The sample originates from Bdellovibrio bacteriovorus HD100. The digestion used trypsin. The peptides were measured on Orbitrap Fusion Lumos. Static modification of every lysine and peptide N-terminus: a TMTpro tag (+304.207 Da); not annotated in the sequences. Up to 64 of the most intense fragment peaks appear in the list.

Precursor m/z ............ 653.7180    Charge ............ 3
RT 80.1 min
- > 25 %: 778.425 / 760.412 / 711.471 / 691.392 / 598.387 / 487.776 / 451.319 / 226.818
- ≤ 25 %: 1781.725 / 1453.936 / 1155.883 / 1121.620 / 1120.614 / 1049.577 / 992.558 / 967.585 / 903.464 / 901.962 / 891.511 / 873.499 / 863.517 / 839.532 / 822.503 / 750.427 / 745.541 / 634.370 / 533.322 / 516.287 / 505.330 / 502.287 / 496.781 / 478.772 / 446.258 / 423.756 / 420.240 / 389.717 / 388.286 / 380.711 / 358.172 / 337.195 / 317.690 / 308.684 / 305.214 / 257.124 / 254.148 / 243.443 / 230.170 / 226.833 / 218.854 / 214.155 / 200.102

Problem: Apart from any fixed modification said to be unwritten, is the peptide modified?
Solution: None.

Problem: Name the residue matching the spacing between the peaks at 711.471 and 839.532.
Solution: gap=128.061; residue=glutamine (Q); residue mass=128.059

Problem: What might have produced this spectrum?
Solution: DITGSITGAQLFK
Certainty: 99%
Other possibilities: -

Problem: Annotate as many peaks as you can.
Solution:
mz,ion
200.10,int. AQ
257.12,int. GAQ
305.21,whole tag
358.17,int. TGAQ
420.24,b1
451.32,y1
505.33,a2
533.32,b2
598.39,y2
634.37,b3
691.39,b4
711.47,y3
750.43,a5
760.41,b5-H2O
778.43,b5
822.50,y4-NH3
839.53,y4
863.52,a6
873.50,b6-H2O
891.51,b6
967.59,y6
992.56,b7
1049.58,b8
1120.61,b9
1121.62,b9 iso1

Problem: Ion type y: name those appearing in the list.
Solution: y1, y2, y3, y4 and y6.

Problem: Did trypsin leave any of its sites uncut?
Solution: No, none.

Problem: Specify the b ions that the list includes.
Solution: b1, b2, b3, b4, b5, b6, b7, b8 and b9.

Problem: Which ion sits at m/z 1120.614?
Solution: At m/z 1120.614 the ion is b9, which denotes the first 9 residues (DITGSITGA), charge 1+.